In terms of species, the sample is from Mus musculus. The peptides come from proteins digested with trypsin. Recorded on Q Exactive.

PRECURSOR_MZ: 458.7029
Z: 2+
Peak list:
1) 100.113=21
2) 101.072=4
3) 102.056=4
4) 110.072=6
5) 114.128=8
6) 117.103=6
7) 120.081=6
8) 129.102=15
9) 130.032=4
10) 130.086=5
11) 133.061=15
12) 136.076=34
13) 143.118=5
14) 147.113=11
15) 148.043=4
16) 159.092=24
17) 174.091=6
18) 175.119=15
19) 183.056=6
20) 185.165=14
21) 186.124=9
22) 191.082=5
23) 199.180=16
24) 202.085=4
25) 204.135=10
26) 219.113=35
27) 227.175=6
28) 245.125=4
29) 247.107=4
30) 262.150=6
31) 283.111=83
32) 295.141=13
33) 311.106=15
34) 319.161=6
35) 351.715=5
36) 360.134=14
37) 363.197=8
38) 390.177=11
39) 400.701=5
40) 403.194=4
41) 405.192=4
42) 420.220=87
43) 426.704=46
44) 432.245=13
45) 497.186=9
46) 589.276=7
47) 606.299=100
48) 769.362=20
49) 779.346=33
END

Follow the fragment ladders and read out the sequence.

Charge 2+ and m/z 458.7029 put the neutral mass of the precursor at 915.391 Da.

From a start of water plus a proton (19.018), the y ions read from the C-terminal end:
y1 175.119: +156.101 = R
y2 262.150: +87.031 = S
y3 363.197: +101.047 = T
y4 420.220: +57.023 = G
y5 606.299: +186.079 = W
y6 769.362: +163.063 = Y
From the last y ion to the intact peptide (MH+): 147.04 = M(+15.99)

b ions: N-terminus first, starting mass one proton (1.007):
b2 311.106: +310.099 = possibly M(+15.99) + Y (order not shown)
b3 497.186: +186.080 = W

We match the spectrum to M[Oxidation]YWGTSR, calculated mass 915.391 Da.

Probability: 0.99
Ions assigned: Imm-Y 136.076, Imm-W 159.092, y1 175.119, y2-17 245.125, b2-64 247.107, y2 262.150, a2 283.111, y5-17^2+ 295.141, b2 311.106, y3 363.197, y4-17 403.194, y4 420.220, p-64^2+ 426.704, b3 497.186, y5-17 589.276, y5 606.299, y6 769.362